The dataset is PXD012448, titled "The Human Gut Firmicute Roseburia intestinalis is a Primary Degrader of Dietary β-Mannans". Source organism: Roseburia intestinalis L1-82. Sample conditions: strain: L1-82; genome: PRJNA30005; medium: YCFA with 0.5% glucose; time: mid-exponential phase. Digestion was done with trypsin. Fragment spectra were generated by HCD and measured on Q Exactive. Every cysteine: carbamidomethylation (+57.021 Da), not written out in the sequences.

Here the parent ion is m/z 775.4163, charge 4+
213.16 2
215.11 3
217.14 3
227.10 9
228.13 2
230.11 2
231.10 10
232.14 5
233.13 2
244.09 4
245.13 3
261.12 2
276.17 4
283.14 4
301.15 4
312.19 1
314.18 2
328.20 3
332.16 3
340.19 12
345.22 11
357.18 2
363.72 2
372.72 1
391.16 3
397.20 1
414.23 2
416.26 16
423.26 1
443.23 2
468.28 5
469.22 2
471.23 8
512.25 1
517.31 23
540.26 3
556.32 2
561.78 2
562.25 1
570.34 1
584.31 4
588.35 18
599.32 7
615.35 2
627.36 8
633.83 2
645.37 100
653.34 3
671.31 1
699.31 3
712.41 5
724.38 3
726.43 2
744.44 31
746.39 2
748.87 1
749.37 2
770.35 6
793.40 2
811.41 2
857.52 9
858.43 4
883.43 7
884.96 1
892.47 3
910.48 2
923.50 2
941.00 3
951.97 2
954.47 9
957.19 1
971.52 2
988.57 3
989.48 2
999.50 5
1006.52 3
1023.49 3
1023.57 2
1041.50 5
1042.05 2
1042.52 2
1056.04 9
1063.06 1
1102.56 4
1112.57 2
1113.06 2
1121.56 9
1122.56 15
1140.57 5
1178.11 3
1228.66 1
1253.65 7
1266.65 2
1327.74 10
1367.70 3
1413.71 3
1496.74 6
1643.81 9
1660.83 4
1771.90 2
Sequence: TEPYAHALASVINEFKPEIMLVGATAIGR
Probability correct: 99%
Mods: none
Formula: C140H224N36O41S
Monoisotopic mass: 3097.6270 Da
Precursor mass error: +2.9 ppm
Bond coverage: 23 of 28
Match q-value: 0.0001
Interpreted peaks:
645.37: y7
744.44: y8
517.31: y5
588.35: y6
416.26: y4
1122.56: b11-H2O
340.19: PEI internal
345.22: y3
231.10: b2
1327.74: y13
1056.04: b19 2+
857.52: y9
1643.81: b15
227.10: EP internal
1121.56: b20 2+
954.47: b9
627.36: y7-H2O
471.23: PEIM internal
1253.65: b12
883.43: b8
770.35: b7
1496.74: b14
999.50: b18 2+
232.14: y2
468.28: KPEI internal
1041.50: b10
1140.57: b11
584.31: PEIML internal
301.15: GATA internal
244.09: NE internal
276.17: FK internal
699.31: b6
1023.49: b10-H2O
1178.11: b21 2+
540.26: PYAHA internal
653.34: PYAHAL internal
391.16: NEF internal
332.16: PYA internal
217.14: IM-CO internal
245.13: IM internal
988.57: y10
215.11: y2-NH3
328.20: y3-NH3
1367.70: b13
726.43: y8-H2O
314.18: y7-H2O 2+
228.13: IN internal
261.12: PY internal
1771.90: b16
213.16: VI internal
357.18: INE internal
1113.06: b20-NH3 2+
233.13: PY-CO internal
561.78: b11-H2O 2+
923.50: y17 2+
230.11: GAT internal
469.22: PYAH internal
749.37: b14 2+ isotope
1112.57: a11
363.72: y8-H2O 2+
414.23: SVIN internal
372.72: y8 2+
748.87: b14 2+
570.34: y6-H2O
562.25: b5
512.25: b10-H2O 2+
671.31: a6